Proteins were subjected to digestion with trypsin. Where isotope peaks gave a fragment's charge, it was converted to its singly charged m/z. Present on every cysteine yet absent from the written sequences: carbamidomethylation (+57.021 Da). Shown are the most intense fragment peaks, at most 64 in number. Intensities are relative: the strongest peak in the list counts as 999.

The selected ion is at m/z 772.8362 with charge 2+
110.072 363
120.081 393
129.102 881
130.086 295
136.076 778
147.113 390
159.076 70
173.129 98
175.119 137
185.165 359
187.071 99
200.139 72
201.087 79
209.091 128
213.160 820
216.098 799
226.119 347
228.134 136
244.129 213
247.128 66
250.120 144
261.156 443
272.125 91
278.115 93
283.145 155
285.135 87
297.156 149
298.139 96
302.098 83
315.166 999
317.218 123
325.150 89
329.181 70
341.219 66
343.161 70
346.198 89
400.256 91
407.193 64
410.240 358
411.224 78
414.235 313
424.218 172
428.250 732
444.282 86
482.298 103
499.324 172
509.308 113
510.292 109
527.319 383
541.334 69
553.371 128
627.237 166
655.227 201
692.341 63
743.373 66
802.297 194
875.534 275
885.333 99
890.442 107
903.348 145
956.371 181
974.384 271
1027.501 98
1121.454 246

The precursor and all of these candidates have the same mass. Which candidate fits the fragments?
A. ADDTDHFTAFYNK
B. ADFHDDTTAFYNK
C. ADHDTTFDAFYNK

Option A, ADDTDHFTAFYNK.

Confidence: 0.99
Peak labels:
  110.072 H immonium
  120.081 F immonium
  129.102 y1-H2O
  130.086 y1-NH3
  136.076 Y immonium
  147.113 y1
  159.076 a2
  187.071 b2
  244.129 y2-NH3
  261.156 y2
  302.098 b3
  407.193 y3-NH3
  424.218 y3
  627.237 a6
  655.227 b6
  743.373 y6
  802.297 b7
  885.333 b8-H2O
  890.442 y7
  903.348 b8
  956.371 b9-H2O
  974.384 b9
  1027.501 y8
  1121.454 b10